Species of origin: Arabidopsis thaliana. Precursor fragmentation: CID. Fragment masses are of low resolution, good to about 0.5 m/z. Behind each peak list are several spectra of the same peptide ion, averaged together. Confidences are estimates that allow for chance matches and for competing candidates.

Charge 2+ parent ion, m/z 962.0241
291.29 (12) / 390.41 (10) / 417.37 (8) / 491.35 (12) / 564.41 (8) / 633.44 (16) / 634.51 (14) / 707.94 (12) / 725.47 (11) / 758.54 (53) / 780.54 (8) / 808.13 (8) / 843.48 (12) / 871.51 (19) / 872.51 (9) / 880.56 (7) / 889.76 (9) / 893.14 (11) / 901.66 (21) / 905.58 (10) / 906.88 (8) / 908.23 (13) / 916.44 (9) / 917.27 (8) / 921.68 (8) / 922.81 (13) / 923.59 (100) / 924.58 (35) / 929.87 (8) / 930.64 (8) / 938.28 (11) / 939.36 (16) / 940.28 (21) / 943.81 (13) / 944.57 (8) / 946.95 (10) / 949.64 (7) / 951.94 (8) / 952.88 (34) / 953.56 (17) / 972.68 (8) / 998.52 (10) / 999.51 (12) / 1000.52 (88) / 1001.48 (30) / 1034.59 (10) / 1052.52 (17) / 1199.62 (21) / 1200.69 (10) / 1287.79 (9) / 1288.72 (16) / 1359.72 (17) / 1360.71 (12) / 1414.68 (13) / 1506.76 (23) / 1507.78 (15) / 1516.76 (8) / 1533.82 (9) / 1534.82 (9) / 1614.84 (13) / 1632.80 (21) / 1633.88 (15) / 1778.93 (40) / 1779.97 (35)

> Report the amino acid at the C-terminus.
K, lysine.

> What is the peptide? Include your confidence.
{"(+144.10)-K(+144.10)FC(+57.02)FEPTSFTVK(+144.10)": "high, 99%"}

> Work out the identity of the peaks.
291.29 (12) y1 / 390.41 (10) y2 / 417.37 (8) b1 / 491.35 (12) y3 / 564.41 (8) b2 / 633.44 (16) ? / 634.51 (14) ? / 707.94 (12) ? / 725.47 (11) y5 / 758.54 (53) b10-H2O(2+) / 780.54 (8) ? / 808.13 (8) b11-H2O(2+) / 843.48 (12) a4 / 871.51 (19) b4 / 872.51 (9) b4 isotope / 880.56 (7) ? / 889.76 (9) ? / 893.14 (11) ? / 901.66 (21) ? / 905.58 (10) y7-H2O / 906.88 (8) ? / 908.23 (13) ? / 916.44 (9) ? / 917.27 (8) ? / 921.68 (8) ? / 922.81 (13) ? / 923.59 (100) y7 / 924.58 (35) y7 isotope / 929.87 (8) ? / 930.64 (8) ? / 938.28 (11) ? / 939.36 (16) ? / 940.28 (21) ? / 943.81 (13) ? / 944.57 (8) ? / 946.95 (10) ? / 949.64 (7) ? / 951.94 (8) ? / 952.88 (34) precursor-H2O(2+) / 953.56 (17) ? / 972.68 (8) ? / 998.52 (10) ? / 999.51 (12) ? / 1000.52 (88) b5 / 1001.48 (30) b5 isotope / 1034.59 (10) y8-H2O / 1052.52 (17) y8 / 1199.62 (21) y9 / 1200.69 (10) y9 isotope / 1287.79 (9) ? / 1288.72 (16) ? / 1359.72 (17) y10 / 1360.71 (12) y10 isotope / 1414.68 (13) b9-H2O / 1506.76 (23) y11 / 1507.78 (15) y11 isotope / 1516.76 (8) b10-NH3 / 1533.82 (9) b10 / 1534.82 (9) b10 isotope / 1614.84 (13) b11-H2O / 1632.80 (21) b11 / 1633.88 (15) b11 isotope / 1778.93 (40) ? / 1779.97 (35) ?